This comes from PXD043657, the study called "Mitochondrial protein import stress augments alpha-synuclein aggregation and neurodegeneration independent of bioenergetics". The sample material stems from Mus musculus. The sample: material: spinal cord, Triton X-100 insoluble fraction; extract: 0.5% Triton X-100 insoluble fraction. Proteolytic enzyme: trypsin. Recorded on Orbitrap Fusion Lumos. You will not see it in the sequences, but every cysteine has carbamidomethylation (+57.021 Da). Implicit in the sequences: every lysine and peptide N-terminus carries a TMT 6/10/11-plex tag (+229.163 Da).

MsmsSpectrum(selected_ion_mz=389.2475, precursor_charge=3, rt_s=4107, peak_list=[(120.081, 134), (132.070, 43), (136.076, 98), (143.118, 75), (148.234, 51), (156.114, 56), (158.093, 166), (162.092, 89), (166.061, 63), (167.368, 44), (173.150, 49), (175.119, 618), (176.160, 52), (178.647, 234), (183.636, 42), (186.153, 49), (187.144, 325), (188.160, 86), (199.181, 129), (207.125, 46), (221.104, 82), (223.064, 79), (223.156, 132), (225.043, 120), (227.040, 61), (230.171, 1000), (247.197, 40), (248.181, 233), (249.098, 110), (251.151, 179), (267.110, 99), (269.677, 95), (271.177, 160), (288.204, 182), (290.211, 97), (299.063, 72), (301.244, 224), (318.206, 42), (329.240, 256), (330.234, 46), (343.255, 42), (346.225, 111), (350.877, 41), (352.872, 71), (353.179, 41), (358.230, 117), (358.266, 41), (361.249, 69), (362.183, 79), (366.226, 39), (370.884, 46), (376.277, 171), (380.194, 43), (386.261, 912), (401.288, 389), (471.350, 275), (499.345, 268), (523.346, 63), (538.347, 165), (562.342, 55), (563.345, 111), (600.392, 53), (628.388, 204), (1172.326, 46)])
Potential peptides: {"VGIEHLLR": 0.99}
Mods: only the fixed ones
Theoretical neutral mass: 1164.7182 Da
Protein: Collagen alpha-3(VI) chain (Col6a3, E9PWQ3)
Location: 1718-1725
Protein's organism: Mus musculus
Precursor neutral mass: 1164.721 Da
Ion assignments: {"230.17": "intact tag", "386.26": "b_2", "175.12": "y_1", "401.29": "y_3", "471.35": "a_3", "499.35": "b_3", "329.24": "b_1", "301.24": "a_1", "628.39": "b_4", "288.20": "y_2", "251.15": "int. HL", "158.09": "y_1-NH3", "538.35": "y_4", "271.18": "y_2-NH3", "223.16": "int. HL-CO", "249.10": "int. EH-H2O", "267.11": "int. EH", "269.68": "y_4²⁺", "362.18": "int. IEH-H2O", "600.39": "a_4", "380.19": "int. IEH", "358.27": "a_2"}